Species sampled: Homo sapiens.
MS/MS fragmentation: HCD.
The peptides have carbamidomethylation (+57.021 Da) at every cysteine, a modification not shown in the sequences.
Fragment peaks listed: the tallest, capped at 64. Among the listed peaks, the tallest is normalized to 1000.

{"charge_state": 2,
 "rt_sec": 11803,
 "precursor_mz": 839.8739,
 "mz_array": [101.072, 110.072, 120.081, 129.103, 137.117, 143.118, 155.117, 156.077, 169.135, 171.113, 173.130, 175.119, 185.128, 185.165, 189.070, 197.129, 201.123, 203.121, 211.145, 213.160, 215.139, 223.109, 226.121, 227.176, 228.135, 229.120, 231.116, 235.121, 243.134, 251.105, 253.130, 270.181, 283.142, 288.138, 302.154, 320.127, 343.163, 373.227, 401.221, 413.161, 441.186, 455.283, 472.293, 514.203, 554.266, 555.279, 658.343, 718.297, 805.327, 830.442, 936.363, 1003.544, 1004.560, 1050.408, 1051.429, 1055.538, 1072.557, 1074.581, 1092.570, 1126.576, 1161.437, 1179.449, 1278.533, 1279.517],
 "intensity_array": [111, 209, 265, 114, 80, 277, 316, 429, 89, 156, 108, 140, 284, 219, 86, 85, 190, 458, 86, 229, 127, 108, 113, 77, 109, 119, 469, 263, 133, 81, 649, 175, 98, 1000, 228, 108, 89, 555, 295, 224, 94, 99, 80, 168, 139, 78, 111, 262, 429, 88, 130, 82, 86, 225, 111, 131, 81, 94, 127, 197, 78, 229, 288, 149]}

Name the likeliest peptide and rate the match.
VMGIVENMSGFTCPH (prob. 99%)

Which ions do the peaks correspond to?
110.072 is Imm-H | 120.081 is Imm-F | 143.118 is int. GI-CO | 156.077 is y1 | 171.113 is int. GI | 185.165 is int. IV-CO | 189.070 is int. MG | 201.123 is int. VE-CO | 203.121 is a2 | 213.160 is int. IV | 229.120 is int. VE | 231.116 is b2 | 253.130 is y2 | 270.181 is int. GIV | 288.138 is b3 | 302.154 is int. MGI | 343.163 is int. VEN | 373.227 is a4 | 401.221 is b4 | 413.161 is y3 | 514.203 is y4 | 718.297 is y6 | 805.327 is y7 | 936.363 is y8 | 1050.408 is y9 | 1161.437 is y10-H2O | 1179.449 is y10 | 1278.533 is y11

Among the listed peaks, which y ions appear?
y1, y2, y3, y4, y6, y7, y8, y9, y10 and y11.

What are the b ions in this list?
b2, b3 and b4.

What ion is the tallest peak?
That's b3 at m/z 288.138, in other words the first 3 residues (VMG), charge 1+.